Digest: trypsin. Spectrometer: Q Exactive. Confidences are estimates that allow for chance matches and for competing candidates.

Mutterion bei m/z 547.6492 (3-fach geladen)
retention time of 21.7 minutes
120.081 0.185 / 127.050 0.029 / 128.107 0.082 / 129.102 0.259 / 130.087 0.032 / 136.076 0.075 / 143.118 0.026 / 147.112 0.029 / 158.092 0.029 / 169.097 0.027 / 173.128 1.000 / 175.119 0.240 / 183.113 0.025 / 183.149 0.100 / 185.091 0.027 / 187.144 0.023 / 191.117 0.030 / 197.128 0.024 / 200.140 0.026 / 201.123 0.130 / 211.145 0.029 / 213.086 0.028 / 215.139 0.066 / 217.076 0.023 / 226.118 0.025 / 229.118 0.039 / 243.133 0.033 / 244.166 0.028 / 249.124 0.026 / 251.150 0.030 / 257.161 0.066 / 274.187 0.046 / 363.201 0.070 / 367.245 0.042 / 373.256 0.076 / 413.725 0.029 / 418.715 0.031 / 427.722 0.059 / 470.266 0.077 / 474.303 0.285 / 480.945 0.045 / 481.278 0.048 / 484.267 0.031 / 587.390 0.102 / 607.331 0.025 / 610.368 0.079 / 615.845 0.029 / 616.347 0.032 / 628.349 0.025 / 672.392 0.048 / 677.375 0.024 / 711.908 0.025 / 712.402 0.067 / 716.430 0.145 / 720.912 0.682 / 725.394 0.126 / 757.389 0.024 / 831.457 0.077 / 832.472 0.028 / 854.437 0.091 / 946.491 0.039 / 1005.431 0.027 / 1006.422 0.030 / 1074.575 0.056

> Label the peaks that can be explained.
158.092 y1-NH3+, 173.128 a2+, 175.119 y1+, 183.113 b2-H2O+, 183.149 int(IP-CO), 187.144 int(IT-CO), 197.128 int(IT-H2O), 201.123 b2+, 211.145 int(IP), 215.139 int(IT), 243.133 int(EI), 257.161 y2-NH3+, 274.187 y2+, 367.245 int(PIR), 373.256 y3+, 474.303 y4+, 480.945 y12+++, 481.278 y12+++ isotope, 587.390 y5+, 607.331 y10-NH3++, 610.368 int(PIRKD), 615.845 y10++, 616.347 y10++ isotope, 672.392 y11++, 711.908 y12-H2O++, 712.402 y12-NH3++, 716.430 y6+, 720.912 y12++, 725.394 b13-NH3++, 831.457 y7+, 946.491 y8+, 1074.575 y9+

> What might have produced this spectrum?
- SIPIRKDDEITVVR, 99%